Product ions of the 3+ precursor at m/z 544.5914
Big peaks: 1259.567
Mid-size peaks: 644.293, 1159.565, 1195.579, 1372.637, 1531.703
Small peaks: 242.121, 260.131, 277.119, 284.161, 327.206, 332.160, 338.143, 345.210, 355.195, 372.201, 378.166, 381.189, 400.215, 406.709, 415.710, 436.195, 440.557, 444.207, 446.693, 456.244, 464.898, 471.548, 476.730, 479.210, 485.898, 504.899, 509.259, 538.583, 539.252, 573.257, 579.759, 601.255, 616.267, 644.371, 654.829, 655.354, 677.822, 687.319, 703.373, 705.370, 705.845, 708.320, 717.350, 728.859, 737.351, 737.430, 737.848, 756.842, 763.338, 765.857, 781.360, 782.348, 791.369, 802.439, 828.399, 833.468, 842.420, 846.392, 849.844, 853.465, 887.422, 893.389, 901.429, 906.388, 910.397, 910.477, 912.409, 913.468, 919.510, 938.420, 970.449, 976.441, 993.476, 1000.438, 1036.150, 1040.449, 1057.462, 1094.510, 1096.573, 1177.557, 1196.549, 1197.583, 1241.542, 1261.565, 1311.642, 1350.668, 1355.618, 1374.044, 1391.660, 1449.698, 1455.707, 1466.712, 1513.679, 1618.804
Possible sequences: {"TGTITTFEHAHNM[+15.9949]R": "secure, 99%"}
Chemical formula: C68H106N22O23S
Precursor error: +0.1 ppm
Intensity explained: 55%
Bonds covered: 11 of 13
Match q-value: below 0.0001
Protein: Elongation factor 2 (EEF2, P13639)
Location: 482-495
Observed mass: 1630.752 Da
Stretches of unproven order: N12-R14
Labelled peaks:
mz,ion
277.12,int FE
338.14,int EHA
355.20,b4-H2O
372.20,y3-CH4SO
378.17,int TFE
436.20,y3
446.69,y7-H2O^2
456.24,b5-H2O
479.21,int TTFE
509.26,y4-CH4SO
538.58,precursor-H2O^3
573.26,y4
579.76,y9^2
644.29,y5
677.82,y11-H2O^2
717.35,y6-CH4SO
737.35,y12^2
756.84,y13-H2O^2
765.86,y13^2
781.36,y6
846.39,y7-CH4SO
910.40,y7
970.45,b9-H2O
1040.45,y8-NH3
1057.46,y8
1094.51,y9-CH4SO
1196.55,b11
1241.54,y10-H2O
1259.57,y10
1355.62,y11-NH3
1372.64,y11
1455.71,y12-H2O
1466.71,y13-CH4SO
1513.68,y13-NH3

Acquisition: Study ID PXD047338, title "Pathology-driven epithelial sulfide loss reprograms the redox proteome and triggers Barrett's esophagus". Species: Homo sapiens. Sample conditions: material: esophageal biopsy. Proteolytic enzyme: trypsin. Spectrometer: timsTOF Pro 2.